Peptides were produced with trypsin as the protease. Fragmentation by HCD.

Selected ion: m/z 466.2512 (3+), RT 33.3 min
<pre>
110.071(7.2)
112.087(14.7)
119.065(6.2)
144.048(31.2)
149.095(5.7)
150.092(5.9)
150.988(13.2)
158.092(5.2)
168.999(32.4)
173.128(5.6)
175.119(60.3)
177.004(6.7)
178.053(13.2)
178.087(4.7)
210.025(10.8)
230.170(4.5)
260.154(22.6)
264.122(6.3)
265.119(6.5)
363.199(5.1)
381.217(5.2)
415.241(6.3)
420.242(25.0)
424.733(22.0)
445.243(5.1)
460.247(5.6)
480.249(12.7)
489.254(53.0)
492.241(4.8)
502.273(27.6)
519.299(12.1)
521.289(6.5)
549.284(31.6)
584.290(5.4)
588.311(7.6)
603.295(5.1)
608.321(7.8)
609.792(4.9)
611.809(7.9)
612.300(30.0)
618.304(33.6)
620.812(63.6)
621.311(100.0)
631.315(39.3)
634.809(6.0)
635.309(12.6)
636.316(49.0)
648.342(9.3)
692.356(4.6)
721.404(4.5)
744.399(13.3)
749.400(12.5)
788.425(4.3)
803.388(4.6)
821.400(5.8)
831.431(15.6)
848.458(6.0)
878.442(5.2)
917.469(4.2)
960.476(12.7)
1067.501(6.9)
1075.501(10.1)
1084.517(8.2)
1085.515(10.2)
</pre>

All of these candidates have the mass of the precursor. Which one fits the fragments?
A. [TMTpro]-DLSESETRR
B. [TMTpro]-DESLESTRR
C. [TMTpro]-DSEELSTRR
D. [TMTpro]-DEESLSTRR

B fits best. Tally of matched b and y ions: 6 for A, 14 for B, 9 for C and 10 for D.

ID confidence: 99%
Fragment assignments:
175.119,y1
519.299,y4
260.154,y4^2+
648.342,y5
381.217,y6^2+
848.458,y7
424.733,y7^2+
489.254,y8^2+
420.242,b1
549.284,b2
636.316,b3
749.400,b4
878.442,b5
611.809,b8^2+
158.092,y1-NH3
415.241,y3-NH3
502.273,y4-NH3
631.315,y5-NH3
744.399,y6-NH3
831.431,y7-NH3
960.476,y8-NH3
480.249,y8-H2O^2+
618.304,b3-H2O
521.289,a2
608.321,a3
721.404,a4
460.247,parent-H2O^3+
112.087,Imm-R-NH3